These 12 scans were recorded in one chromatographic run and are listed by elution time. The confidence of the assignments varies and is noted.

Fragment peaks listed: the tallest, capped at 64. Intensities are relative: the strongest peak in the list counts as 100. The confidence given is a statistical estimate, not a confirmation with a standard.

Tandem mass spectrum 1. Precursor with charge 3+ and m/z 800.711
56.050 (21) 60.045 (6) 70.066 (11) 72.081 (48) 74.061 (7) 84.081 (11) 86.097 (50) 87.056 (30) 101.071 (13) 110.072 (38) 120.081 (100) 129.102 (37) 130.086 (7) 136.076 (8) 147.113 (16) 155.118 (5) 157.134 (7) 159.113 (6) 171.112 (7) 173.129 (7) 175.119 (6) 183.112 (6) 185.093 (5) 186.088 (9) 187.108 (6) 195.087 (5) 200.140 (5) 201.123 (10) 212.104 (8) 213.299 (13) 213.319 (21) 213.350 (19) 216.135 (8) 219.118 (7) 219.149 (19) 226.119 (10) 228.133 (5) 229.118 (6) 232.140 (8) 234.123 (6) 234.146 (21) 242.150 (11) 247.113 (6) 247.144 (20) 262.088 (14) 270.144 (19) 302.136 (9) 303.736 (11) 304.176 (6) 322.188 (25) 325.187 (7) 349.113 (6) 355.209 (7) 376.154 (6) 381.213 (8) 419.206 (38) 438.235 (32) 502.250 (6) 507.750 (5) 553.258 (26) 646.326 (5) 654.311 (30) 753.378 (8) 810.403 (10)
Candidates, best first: {"ALHGTTTANFSNM(+15.99)VEGVTN(+0.98)GFSK": "90%"}
Explained intensity: 64%
Source protein: Large ribosomal subunit protein uL6 (rplF, A0ABN9YWA8)
Organism: Fructobacillus tropaeoli
Observed mass: 2399.111 Da
Annotated peaks:
m/z 147.113: y1
m/z 74.061: y1^2+
m/z 234.146: y2
m/z 381.213: y3
m/z 438.235: y4
m/z 553.258: y5
m/z 654.311: y6
m/z 810.403: y8
m/z 322.188: b3
m/z 753.378: b8
m/z 507.750: b10^2+
m/z 129.102: y1-H2O
m/z 130.086: y1-NH3
m/z 216.135: y2-H2O
m/z 304.176: b3-H2O
m/z 157.134: a2
m/z 173.129: int VT-CO
m/z 183.112: int VT-H2O
m/z 186.088: int AN
m/z 195.087: int HG
m/z 201.123: int VT
m/z 219.118: int M(+15.99)V-CO
m/z 229.118: int VE
m/z 247.113: int M(+15.99)V
m/z 262.088: int NM(+15.99)
m/z 376.154: int M(+15.99)VE
m/z 60.045: imm S
m/z 72.081: imm V
m/z 84.081: imm K-NH3
m/z 86.097: imm L/I
m/z 87.056: imm N
m/z 110.072: imm H
m/z 120.081: imm F

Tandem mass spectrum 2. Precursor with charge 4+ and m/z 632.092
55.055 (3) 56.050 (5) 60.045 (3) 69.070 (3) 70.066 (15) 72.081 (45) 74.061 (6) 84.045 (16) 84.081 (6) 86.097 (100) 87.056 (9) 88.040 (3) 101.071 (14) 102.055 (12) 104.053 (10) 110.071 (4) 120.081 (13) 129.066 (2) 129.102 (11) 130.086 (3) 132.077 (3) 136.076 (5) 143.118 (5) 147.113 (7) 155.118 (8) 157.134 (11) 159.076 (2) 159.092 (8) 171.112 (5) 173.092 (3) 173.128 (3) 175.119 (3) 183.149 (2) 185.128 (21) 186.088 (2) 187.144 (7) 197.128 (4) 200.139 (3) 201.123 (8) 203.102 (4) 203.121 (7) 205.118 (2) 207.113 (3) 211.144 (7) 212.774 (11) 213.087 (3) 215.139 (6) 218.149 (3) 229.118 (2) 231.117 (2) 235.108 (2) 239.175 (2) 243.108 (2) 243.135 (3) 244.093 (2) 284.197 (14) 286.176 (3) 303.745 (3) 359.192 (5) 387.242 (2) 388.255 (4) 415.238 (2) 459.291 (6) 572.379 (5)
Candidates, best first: {"IAVMPDLTKDQINQANAEIAAAVK isolated at M+1": "90%"}
Explained intensity: 77%
Source protein: Exopolysaccharide export protein/domain GumC/Wzc1 (GumC) (R53137_KAKDMLNK_00104, A0ABN9YNG7)
Organism: Fructobacillus tropaeoli
Observed mass: 2524.339 Da (M+1 peak)
Annotated peaks:
m/z 147.113: y1
m/z 74.061: y1^2+
m/z 388.255: y4
m/z 459.291: y5
m/z 572.379: y6
m/z 185.128: b2
m/z 284.197: b3
m/z 415.238: b4
m/z 129.102: y1-H2O
m/z 130.086: y1-NH3
m/z 157.134: a2
m/z 387.242: a4
m/z 143.118: int AV-CO
m/z 171.112: int AV
m/z 186.088: int AN
m/z 187.144: int LT-CO
m/z 197.128: int LT-H2O
m/z 201.123: int DL-CO
m/z 203.121: int VM-CO
m/z 213.087: int PD
m/z 215.139: int LT
m/z 229.118: int DL
m/z 231.117: int VM
m/z 243.108: int NQ
m/z 243.135: int EI
m/z 244.093: int DQ
m/z 70.066: imm P
m/z 72.081: imm V
m/z 84.045: imm E-H2O
m/z 84.081: imm K-NH3
m/z 86.097: imm L/I
m/z 87.056: imm N
m/z 88.040: imm D
m/z 101.071: imm Q
m/z 102.055: imm E
m/z 104.053: imm M

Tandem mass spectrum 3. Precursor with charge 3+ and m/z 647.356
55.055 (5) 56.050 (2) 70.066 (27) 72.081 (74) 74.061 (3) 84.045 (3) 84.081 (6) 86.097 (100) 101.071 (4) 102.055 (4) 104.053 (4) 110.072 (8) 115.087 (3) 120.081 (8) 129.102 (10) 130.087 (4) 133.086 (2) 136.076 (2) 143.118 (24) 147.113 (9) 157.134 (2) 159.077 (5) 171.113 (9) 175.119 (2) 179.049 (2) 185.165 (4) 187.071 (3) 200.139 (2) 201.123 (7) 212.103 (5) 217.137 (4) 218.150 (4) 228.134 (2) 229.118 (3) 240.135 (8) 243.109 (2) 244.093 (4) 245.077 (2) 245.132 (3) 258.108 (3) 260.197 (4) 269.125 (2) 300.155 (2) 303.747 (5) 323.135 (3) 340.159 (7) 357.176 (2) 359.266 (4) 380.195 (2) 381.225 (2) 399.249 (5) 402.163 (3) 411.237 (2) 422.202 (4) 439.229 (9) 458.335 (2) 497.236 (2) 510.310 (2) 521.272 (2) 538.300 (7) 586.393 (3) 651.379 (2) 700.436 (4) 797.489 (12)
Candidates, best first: {"GTVSAQDIADALPNGAVVLK isolated at M+1": "90%"}
Explained intensity: 80%
Source protein: UDP-N-acetylmuramate--L-alanine ligase (murC, A0ABN9YP13)
Organism: Fructobacillus tropaeoli
Observed mass: 1939.046 Da (M+1 peak)
Annotated peaks:
m/z 147.113: y1
m/z 74.061: y1^2+
m/z 260.197: y2
m/z 359.266: y3
m/z 458.335: y4
m/z 586.393: y6
m/z 700.436: y7
m/z 797.489: y8
m/z 399.249: y8^2+
m/z 159.077: b2
m/z 129.102: y1-H2O
m/z 130.087: y1-NH3
m/z 240.135: b3-H2O
m/z 143.118: int AV-CO
m/z 171.113: int AV
m/z 187.071: int AD
m/z 201.123: int TV
m/z 212.103: int PN
m/z 228.134: int GAV
m/z 229.118: int DI
m/z 243.109: int NGA
m/z 244.093: int QD
m/z 258.108: int ADA
m/z 269.125: int PNG
m/z 300.155: int DIA
m/z 357.176: int QDI
m/z 402.163: int SAQD
m/z 439.229: int PNGAV
m/z 538.300: int PNGAVV
m/z 70.066: imm P
m/z 72.081: imm V
m/z 84.045: imm Q-NH3
m/z 84.081: imm K-NH3
m/z 86.097: imm L/I
m/z 101.071: imm Q

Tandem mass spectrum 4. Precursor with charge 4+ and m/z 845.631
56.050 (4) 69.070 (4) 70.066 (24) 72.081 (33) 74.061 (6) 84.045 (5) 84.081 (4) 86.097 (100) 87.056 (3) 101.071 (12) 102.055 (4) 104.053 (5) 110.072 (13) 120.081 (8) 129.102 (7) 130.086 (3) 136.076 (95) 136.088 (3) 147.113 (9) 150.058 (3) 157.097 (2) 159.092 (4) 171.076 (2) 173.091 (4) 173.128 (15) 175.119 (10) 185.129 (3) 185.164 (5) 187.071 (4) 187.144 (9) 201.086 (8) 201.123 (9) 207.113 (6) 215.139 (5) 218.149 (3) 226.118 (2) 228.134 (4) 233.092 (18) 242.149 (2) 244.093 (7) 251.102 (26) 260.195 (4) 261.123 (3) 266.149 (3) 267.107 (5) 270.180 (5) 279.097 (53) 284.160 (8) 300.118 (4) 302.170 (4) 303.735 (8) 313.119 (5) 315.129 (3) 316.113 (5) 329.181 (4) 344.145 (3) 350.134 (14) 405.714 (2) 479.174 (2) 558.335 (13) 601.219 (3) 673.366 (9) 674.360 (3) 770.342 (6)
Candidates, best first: no confident match
Observed mass: 3378.495 Da

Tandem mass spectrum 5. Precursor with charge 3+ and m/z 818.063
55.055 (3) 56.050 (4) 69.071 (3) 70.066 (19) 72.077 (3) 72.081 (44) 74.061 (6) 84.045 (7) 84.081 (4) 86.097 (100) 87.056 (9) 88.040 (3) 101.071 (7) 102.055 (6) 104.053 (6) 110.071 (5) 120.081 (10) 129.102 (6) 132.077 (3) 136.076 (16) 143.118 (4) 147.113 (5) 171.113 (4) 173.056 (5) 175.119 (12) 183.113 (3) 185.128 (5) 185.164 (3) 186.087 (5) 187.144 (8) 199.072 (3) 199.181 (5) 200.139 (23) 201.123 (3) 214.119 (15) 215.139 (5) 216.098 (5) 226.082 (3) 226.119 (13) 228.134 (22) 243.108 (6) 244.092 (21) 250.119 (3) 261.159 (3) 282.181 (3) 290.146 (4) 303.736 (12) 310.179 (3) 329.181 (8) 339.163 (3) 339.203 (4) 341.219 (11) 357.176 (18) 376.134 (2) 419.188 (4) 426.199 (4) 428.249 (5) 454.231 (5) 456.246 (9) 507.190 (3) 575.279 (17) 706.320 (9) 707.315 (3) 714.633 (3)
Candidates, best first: {"N(+0.98)GALVSINQGQTTNYAIMGVEDR": "85%"}
Explained intensity: 70%
Source protein: Large ribosomal subunit assembly factor BipA (bipA, A0A3F3H0F6)
Organism: Fructobacillus tropaeoli
Observed mass: 2451.167 Da
Annotated peaks:
m/z 175.119: y1
m/z 290.146: y2
m/z 419.188: y3
m/z 575.279: y5
m/z 706.320: y6
m/z 173.056: b2
m/z 244.092: b3
m/z 357.176: b4
m/z 456.246: b5
m/z 226.082: b3-H2O
m/z 339.163: b4-H2O
m/z 88.040: a1
m/z 216.098: a3
m/z 329.181: a4
m/z 428.249: a5
m/z 183.113: int SI-H2O
m/z 185.128: int AL
m/z 186.087: int QG
m/z 200.139: int IN-CO
m/z 201.123: int SI
m/z 228.134: int IN
m/z 243.108: int NQ
m/z 341.219: int GALV
m/z 72.081: imm V
m/z 74.061: imm T
m/z 84.045: imm E-H2O
m/z 86.097: imm L/I
m/z 87.056: imm N
m/z 101.071: imm Q
m/z 102.055: imm E
m/z 104.053: imm M
m/z 136.076: imm Y

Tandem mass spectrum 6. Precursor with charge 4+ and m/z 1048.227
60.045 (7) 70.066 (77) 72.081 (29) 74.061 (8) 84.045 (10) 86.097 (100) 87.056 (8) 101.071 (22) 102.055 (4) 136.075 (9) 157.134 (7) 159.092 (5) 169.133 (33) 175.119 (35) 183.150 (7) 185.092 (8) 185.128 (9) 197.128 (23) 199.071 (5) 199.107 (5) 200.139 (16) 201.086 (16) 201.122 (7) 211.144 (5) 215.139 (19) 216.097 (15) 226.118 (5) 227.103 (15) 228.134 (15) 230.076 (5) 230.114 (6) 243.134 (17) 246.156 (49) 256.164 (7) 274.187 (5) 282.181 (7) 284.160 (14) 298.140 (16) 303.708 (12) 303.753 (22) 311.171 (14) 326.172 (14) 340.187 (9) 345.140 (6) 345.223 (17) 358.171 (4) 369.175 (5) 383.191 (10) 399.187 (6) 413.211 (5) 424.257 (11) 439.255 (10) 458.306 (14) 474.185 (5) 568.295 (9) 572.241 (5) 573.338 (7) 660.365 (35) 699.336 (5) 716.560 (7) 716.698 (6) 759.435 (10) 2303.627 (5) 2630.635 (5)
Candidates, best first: {"LEPVEMDDESPEAALAESQEEADNSQSPVSDQVSDLVAR isolated at M+3": "85%"}
Explained intensity: 81%
Source protein: DNA gyrase subunit A (gyrA, A0A3F3H0R1)
Organism: Fructobacillus tropaeoli
Observed mass: 4188.879 Da (M+3 peak)
Annotated peaks:
m/z 175.119: y1
m/z 246.156: y2
m/z 345.223: y3
m/z 458.306: y4
m/z 573.338: y5
m/z 660.365: y6
m/z 759.435: y7
m/z 243.134: b2
m/z 340.187: b3
m/z 439.255: b4
m/z 568.295: b5
m/z 699.336: b6
m/z 215.139: a2
m/z 157.134: int AL-CO
m/z 169.133: int PV-CO
m/z 185.092: int SP
m/z 185.128: int AL
m/z 197.128: int PV
m/z 199.107: int EP-CO
m/z 200.139: int QV-CO
m/z 201.086: int EA
m/z 216.097: int SQ
m/z 227.103: int EP
m/z 228.134: int QV
m/z 230.076: int DN
m/z 256.164: int AAL
m/z 284.160: int SPV
m/z 298.140: int PEA
m/z 326.172: int EPV
m/z 345.140: int ESQ
m/z 369.175: int PEAA
m/z 399.187: int PVSD
m/z 474.185: int ESQE
m/z 572.241: int PVEMD
m/z 60.045: imm S
m/z 70.066: imm P
m/z 72.081: imm V
m/z 84.045: imm E-H2O
m/z 86.097: imm L/I
m/z 87.056: imm N
m/z 101.071: imm Q
m/z 102.055: imm E

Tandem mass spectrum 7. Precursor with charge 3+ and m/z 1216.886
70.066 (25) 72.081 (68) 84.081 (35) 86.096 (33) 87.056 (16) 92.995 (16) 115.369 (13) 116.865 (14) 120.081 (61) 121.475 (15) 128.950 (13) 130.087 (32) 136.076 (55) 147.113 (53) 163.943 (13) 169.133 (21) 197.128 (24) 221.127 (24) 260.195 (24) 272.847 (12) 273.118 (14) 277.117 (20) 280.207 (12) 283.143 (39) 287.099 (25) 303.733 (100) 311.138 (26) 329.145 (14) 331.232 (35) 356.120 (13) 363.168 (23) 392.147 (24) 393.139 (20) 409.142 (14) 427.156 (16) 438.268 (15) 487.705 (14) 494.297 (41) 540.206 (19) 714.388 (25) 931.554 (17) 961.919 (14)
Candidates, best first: {"YFNDTDTMYNDVVNGNSAATFEDMPVIQYAIK isolated at M+2": "55%"}
Observed mass: 3647.636 Da (M+2 peak)
Annotated peaks:
m/z 147.113: y1
m/z 260.195: y2
m/z 331.232: y3
m/z 494.297: y4
m/z 931.554: y8
m/z 311.138: b2
m/z 540.206: b4
m/z 130.087: y1-NH3
m/z 283.143: a2
m/z 169.133: int PV-CO
m/z 197.128: int PV
m/z 273.118: int NSA
m/z 277.117: int FE
m/z 329.145: int NDV
m/z 393.139: int YND
m/z 438.268: int PVIQ
m/z 70.066: imm P
m/z 72.081: imm V
m/z 84.081: imm K-NH3
m/z 86.096: imm L/I
m/z 87.056: imm N
m/z 120.081: imm F
m/z 136.076: imm Y

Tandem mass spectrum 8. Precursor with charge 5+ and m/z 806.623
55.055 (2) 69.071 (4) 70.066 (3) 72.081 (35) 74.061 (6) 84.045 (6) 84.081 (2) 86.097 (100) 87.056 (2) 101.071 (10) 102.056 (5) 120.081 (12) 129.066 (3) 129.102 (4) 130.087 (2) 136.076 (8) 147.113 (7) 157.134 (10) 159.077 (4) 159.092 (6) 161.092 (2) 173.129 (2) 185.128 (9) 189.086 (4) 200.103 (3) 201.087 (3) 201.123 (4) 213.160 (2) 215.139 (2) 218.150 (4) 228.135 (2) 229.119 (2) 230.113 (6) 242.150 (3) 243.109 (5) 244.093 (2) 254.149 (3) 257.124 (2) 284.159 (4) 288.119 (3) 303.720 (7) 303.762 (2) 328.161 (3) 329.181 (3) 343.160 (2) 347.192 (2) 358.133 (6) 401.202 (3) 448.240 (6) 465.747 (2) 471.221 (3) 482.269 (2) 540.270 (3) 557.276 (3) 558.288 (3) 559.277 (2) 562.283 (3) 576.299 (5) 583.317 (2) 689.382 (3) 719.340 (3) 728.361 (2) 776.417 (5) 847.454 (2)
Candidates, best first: {"TSINAATSLAAVTQAQQTGAQAINQDILSAEIASLQTEAK isolated at M+1": "85%"}
Explained intensity: 81%
Source protein: Exopolysaccharide export protein/domain GumC/Wzc1 (GumC) (R53137_KAKDMLNK_00104, A0ABN9YNG7)
Organism: Fructobacillus tropaeoli
Observed mass: 4028.079 Da (M+1 peak)
Annotated peaks:
m/z 147.113: y1
m/z 74.061: y1^2+
m/z 218.150: y2
m/z 347.192: y3
m/z 448.240: y4
m/z 576.299: y5
m/z 689.382: y6
m/z 776.417: y7
m/z 847.454: y8
m/z 189.086: b2
m/z 558.288: b6
m/z 129.102: y1-H2O
m/z 130.087: y1-NH3
m/z 201.123: y2-NH3
m/z 329.181: y3-H2O
m/z 559.277: y5-NH3
m/z 284.159: b3-H2O
m/z 728.361: b8-H2O
m/z 161.092: a2
m/z 129.066: int GA
m/z 157.134: int LA-CO
m/z 159.077: int TG
m/z 185.128: int LA
m/z 200.103: int QA
m/z 201.087: int AE
m/z 228.135: int IN
m/z 229.119: int DI
m/z 230.113: int TQ
m/z 242.150: int LQ
m/z 243.109: int NQ
m/z 244.093: int QD
m/z 257.124: int QQ
m/z 288.119: int SAE
m/z 328.161: int QAQ
m/z 358.133: int NQD
m/z 401.202: int LSAE
m/z 471.221: int INQD
m/z 72.081: imm V
m/z 84.045: imm E-H2O
m/z 84.081: imm K-NH3
m/z 86.097: imm L/I
m/z 87.056: imm N
m/z 101.071: imm Q
m/z 102.056: imm E

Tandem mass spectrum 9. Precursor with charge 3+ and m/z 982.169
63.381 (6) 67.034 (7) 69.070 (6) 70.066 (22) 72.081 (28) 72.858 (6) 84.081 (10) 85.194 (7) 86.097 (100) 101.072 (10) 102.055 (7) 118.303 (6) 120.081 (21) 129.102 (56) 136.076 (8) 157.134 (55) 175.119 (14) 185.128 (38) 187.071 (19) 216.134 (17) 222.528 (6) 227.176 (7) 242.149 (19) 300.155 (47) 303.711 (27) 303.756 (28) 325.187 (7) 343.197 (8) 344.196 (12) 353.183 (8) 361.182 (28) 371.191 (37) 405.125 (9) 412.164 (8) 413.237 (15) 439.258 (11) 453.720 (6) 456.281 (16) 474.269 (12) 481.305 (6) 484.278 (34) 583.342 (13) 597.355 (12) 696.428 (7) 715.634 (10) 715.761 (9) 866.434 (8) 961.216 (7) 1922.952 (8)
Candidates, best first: {"ALGELLVSDDSKPVFIDFMTQYLGER isolated at M+1": "90%"}
Explained intensity: 72%
Observed mass: 2943.485 Da (M+1 peak)
Annotated peaks:
m/z 175.119: y1
m/z 361.182: y3
m/z 474.269: y4
m/z 866.434: y7
m/z 185.128: b2
m/z 242.149: b3
m/z 371.191: b4
m/z 484.278: b5
m/z 597.355: b6
m/z 696.428: b7
m/z 353.183: b4-H2O
m/z 157.134: a2
m/z 343.197: a4
m/z 456.281: a5
m/z 187.071: int GE
m/z 216.134: int SK
m/z 227.176: int LL
m/z 300.155: int LGE
m/z 344.196: int PVF
m/z 405.125: int SDDS
m/z 413.237: int LGEL
m/z 70.066: imm P
m/z 72.081: imm V
m/z 84.081: imm K-NH3
m/z 86.097: imm L/I
m/z 101.072: imm Q
m/z 102.055: imm E
m/z 120.081: imm F
m/z 136.076: imm Y

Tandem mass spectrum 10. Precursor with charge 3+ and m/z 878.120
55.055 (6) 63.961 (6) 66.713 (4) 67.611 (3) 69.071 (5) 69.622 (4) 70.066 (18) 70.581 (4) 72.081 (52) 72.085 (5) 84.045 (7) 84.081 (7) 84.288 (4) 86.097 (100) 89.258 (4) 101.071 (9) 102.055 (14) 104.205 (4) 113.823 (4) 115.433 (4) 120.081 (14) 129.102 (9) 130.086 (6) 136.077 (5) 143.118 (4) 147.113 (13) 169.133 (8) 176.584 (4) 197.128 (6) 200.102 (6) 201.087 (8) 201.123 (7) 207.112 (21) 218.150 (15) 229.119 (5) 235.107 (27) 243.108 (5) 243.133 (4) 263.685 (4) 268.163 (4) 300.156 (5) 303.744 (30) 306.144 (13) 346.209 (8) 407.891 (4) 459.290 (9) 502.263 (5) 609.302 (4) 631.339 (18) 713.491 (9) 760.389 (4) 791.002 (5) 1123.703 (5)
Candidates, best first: {"SFAPVMSAINQAIEVAELEGDLQAK isolated at M+1": "90%"}
Explained intensity: 77%
Observed mass: 2631.338 Da (M+1 peak)
Annotated peaks:
m/z 147.113: y1
m/z 218.150: y2
m/z 346.209: y3
m/z 459.290: y4
m/z 631.339: y6
m/z 760.389: y7
m/z 235.107: b2
m/z 306.144: b3
m/z 502.263: b5
m/z 129.102: y1-H2O
m/z 130.086: y1-NH3
m/z 201.123: y2-NH3
m/z 207.112: a2
m/z 169.133: int PV-CO
m/z 197.128: int PV
m/z 200.102: int QA
m/z 201.087: int AE
m/z 229.119: int EV
m/z 243.108: int NQ
m/z 243.133: int IE
m/z 268.163: int APV
m/z 300.156: int EVA
m/z 70.066: imm P
m/z 72.081: imm V
m/z 84.045: imm E-H2O
m/z 84.081: imm K-NH3
m/z 86.097: imm L/I
m/z 101.071: imm Q
m/z 102.055: imm E
m/z 120.081: imm F

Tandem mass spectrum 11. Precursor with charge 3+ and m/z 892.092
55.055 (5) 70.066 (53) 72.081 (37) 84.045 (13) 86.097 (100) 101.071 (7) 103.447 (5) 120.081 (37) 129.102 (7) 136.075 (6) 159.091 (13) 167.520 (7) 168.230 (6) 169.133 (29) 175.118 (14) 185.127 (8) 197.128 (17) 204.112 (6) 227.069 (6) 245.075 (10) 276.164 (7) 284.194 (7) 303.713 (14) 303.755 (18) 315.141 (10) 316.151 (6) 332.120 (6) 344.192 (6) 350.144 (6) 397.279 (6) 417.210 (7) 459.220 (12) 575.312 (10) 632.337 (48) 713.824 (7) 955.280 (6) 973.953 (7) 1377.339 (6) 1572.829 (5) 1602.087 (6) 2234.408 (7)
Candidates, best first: {"EDLFDYWQPVFDSLDGLGGEITR isolated at M+2": "60%"}
Observed mass: 2673.254 Da (M+2 peak)
Annotated peaks:
m/z 175.118: y1
m/z 276.164: y2
m/z 575.312: y5
m/z 632.337: y6
m/z 245.075: b2
m/z 169.133: int PV-CO
m/z 197.128: int PV
m/z 315.141: int WQ
m/z 316.151: int DSL
m/z 344.192: int PVF
m/z 459.220: int PVFD
m/z 70.066: imm P
m/z 72.081: imm V
m/z 84.045: imm E-H2O
m/z 86.097: imm L/I
m/z 101.071: imm Q
m/z 120.081: imm F
m/z 136.075: imm Y
m/z 159.091: imm W

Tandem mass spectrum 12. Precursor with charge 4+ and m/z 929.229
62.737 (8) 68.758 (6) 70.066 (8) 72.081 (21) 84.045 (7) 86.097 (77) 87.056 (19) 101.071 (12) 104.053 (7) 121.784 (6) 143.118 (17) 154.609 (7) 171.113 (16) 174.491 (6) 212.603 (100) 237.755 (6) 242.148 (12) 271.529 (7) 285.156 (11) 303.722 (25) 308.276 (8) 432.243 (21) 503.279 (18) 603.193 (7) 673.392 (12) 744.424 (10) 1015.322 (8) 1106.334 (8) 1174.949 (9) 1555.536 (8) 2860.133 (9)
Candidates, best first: {"GLNPAELQDQVNQMTSQFTAEQLAAGLLAAVAGLDK isolated at M+1": "55%"}
Observed mass: 3712.887 Da (M+1 peak)
Annotated peaks:
m/z 432.243: y4
m/z 503.279: y5
m/z 673.392: y7
m/z 744.424: y8
m/z 171.113: b2
m/z 285.156: b3
m/z 143.118: a2
m/z 242.148: int LQ
m/z 70.066: imm P
m/z 72.081: imm V
m/z 84.045: imm E-H2O
m/z 86.097: imm L/I
m/z 87.056: imm N
m/z 101.071: imm Q
m/z 104.053: imm M

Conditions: Species of origin: Fructobacillus tropaeoli. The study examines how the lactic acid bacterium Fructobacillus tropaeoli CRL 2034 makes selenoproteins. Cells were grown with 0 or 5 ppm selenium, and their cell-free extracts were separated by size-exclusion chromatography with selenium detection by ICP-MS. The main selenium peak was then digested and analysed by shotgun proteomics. Conditions of this sample: strain: CRL 2034; material: cell-free extract; medium: MRSf; time: 24 h growth; extract: size-exclusion chromatography selenium peak fraction, trypsin digest. Digested with trypsin. The instrument was Q Exactive HF, and the fragmentation method was HCD.